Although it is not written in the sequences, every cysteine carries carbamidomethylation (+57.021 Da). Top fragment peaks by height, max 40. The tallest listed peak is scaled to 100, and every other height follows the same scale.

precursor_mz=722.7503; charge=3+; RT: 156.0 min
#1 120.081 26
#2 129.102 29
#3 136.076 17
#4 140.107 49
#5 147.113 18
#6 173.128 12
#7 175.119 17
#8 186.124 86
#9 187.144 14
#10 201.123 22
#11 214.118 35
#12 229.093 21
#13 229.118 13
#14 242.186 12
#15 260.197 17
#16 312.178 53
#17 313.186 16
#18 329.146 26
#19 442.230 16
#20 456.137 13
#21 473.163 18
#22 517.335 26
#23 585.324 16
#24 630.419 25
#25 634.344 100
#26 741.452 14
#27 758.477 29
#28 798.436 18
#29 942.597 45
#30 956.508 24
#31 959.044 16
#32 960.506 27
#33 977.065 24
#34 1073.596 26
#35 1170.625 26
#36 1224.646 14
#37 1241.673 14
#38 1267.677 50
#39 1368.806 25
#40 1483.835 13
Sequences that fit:
1. NVDILKDPETVK(+56.03)QLGSILK | fairly high
Modified residues: propionylation on K12
Calculated mass: 2165.2307 Da
Explained intensity: 52%
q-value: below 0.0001
Source protein: Exportin-1 (XPO1, O14980)
Observed mass: 2165.229 Da
Interpreted peaks: 147.113 -> y1, 260.197 -> y2, 187.144 -> y3²⁺, 517.335 -> y5, 630.419 -> y6, 758.477 -> y7, 942.597 -> y8, 1368.806 -> y12, 1483.835 -> y13, 977.065 -> y17²⁺, 214.118 -> b2, 329.146 -> b3, 442.230 -> b4, 798.436 -> b7, 1224.646 -> b11, 129.102 -> y1-H2O, 242.186 -> y2-H2O, 741.452 -> y7-NH3, 186.124 -> a2, 173.128 -> internal TV-CO, 201.123 -> internal TV, 229.118 -> internal DI, 313.186 -> internal K(+56.03)Q

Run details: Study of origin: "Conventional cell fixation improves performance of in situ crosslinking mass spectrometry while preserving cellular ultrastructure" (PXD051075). Organisms in this study: Escherichia coli and Homo sapiens. Sample conditions: strain: A549; material: cells; treatment: 4% formaldehyde fixation; dose: 1 mM labeling reagent; time: 30 min labeling; medium: Ham's F-12K with 10% FBS. Protein digestion was performed with trypsin. The spectra come from Orbitrap Eclipse, and fragmentation was by HCD.